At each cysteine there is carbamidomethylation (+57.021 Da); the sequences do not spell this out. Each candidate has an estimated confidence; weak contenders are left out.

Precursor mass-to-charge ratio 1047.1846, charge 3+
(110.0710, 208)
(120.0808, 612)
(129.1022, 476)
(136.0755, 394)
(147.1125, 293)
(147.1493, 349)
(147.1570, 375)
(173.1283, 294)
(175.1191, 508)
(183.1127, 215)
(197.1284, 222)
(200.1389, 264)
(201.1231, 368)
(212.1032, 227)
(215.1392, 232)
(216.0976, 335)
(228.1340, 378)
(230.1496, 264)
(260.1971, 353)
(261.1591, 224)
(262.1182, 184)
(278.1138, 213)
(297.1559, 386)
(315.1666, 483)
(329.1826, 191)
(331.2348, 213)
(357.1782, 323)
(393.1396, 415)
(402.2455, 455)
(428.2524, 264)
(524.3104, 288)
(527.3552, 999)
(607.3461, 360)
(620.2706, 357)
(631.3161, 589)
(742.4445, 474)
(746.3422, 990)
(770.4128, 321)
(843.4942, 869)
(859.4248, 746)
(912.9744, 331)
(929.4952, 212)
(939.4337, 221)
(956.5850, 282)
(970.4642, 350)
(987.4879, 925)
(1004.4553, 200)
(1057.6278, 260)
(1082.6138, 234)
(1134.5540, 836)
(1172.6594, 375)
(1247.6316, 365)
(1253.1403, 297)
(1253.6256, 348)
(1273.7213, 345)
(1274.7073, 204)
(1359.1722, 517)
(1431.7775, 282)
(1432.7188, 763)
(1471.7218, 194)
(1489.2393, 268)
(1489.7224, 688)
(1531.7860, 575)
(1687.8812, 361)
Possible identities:
1) YNDLNPVGMGAFGLVCSATDTLTSQPVAIK	99%
Mods: only the fixed ones
Observed mass: 3138.532 Da
Residues whose order the peaks leave open: Y1-N2, L4-N5, P6-M9, G10-C16, S17-A18, S24-Q25, P26-V27
Fragment annotation:
m/z 120.0808: immonium F
m/z 129.1022: y_1-H2O
m/z 136.0755: immonium Y
m/z 147.1125: y_1
m/z 260.1971: y_2
m/z 278.1138: b_2
m/z 331.2348: y_3
m/z 393.1396: b_3
m/z 527.3552: y_5
m/z 620.2706: b_5
m/z 742.4445: y_7
m/z 843.4942: y_8
m/z 956.5850: y_9
m/z 1004.4553: b_9
m/z 1057.6278: y_10
m/z 1172.6594: y_11
m/z 1273.7213: y_12
m/z 1431.7775: y_14

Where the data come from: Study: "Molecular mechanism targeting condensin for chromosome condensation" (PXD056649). The sample was taken from Saccharomyces cerevisiae. Experimental condition: material: recombinant full-length Sgo1 with condensin holo-complex; treatment: BS3 crosslinking; extract: gel band, GluC then trypsin digest. The protease used was trypsin. Instrument of acquisition: Orbitrap Fusion Lumos.